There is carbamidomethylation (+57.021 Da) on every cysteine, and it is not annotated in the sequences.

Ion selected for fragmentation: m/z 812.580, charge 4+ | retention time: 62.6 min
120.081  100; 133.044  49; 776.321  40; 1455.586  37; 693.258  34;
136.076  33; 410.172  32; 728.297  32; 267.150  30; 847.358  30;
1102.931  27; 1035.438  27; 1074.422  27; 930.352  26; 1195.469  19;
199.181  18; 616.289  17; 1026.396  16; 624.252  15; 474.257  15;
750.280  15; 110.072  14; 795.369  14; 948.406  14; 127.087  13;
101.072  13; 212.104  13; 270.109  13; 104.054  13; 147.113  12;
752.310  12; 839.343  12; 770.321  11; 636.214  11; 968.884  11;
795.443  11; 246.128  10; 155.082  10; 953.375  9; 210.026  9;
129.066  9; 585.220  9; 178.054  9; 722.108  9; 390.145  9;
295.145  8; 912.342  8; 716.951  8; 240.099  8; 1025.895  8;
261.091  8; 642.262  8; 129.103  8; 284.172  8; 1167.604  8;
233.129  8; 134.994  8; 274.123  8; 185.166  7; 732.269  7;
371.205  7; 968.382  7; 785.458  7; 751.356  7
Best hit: FFDMTQCIGPN(+0.98)GYMEPYCSTACMNSHK, probability 99%
Formula: C137H199N35O45S6 | Monoisotopic mass: 3246.2684 Da | Matched intensity: 78% | Cleavages seen: 19 of 26 | Protein: Zinc finger MYM-type protein 2 (ZMYM2, Q9UBW7) | Residues: 545-571 | Species: Homo sapiens
Ion assignments: 101.072 immonium Q; 104.054 immonium M; 110.072 immonium H; 120.081 immonium F; 127.087 internal GP-CO; 129.103 y1-H2O; 133.044 immonium C(cam); 136.076 immonium Y; 147.113 y1; 155.082 internal GP; 246.128 internal CI-CO; 261.091 internal ME; 267.150 a2; 270.109 internal GPN(+0.98); 274.123 internal CI; 284.172 y2; 295.145 b2; 371.205 y3; 390.145 internal TQC; 410.172 b3; 616.289 y5; 624.252 b5-H2O; 642.262 b5; 693.258 internal PN(+0.98)GYME; 728.297 y12 2+; 752.310 b6-H2O; 770.321 b6; 776.321 y6; 847.358 y7; 912.342 b7-H2O; 930.352 b7; 948.406 y8; 968.382 y16 2+; 968.884 y16 2+ isotope; 1025.895 y17 2+; 1026.396 y17 2+ isotope; 1035.438 y9; 1074.422 y18 2+; 1102.931 y19 2+; 1195.469 y10; 1455.586 y12

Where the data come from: In terms of species, the sample is from Homo sapiens. Protein cleavage by trypsin. The spectra were recorded with HCD fragmentation.